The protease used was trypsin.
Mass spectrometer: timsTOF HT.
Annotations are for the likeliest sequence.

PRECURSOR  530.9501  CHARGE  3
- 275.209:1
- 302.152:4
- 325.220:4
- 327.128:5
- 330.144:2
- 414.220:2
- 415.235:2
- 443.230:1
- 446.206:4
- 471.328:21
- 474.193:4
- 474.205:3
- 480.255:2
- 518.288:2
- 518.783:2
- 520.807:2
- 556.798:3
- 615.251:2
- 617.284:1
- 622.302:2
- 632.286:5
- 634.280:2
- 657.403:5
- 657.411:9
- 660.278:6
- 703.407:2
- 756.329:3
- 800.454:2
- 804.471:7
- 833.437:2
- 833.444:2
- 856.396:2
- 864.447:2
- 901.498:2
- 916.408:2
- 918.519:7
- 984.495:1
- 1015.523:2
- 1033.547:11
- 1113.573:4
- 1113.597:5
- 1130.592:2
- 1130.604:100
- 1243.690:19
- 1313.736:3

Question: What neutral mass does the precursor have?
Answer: By the relation M = (m/z − 1.00728) × 3, M is 1589.828 Da.

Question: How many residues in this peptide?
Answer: Peptide length = 13 residues.

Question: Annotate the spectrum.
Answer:
* 275.209 = y2
* 471.328 = y4
* 657.411 = y5
* 804.471 = y6
* 918.519 = y7
* 1033.547 = y8
* 1130.604 = y9
* 1243.690 = y10
* 415.235 = y10^3+
* 901.498 = y7-NH3
* 1015.523 = y8-H2O
* 1113.573 = y9-NH3
* 556.798 = y9-H2O^2+
* 330.144 = b3-H2O
* 443.230 = b4-H2O
* 916.408 = b8-H2O
* 327.128 = int(PDN)
* 660.278 = int(PDNFW)

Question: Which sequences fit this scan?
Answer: EFALPDNFWPVKK (prob. 99%)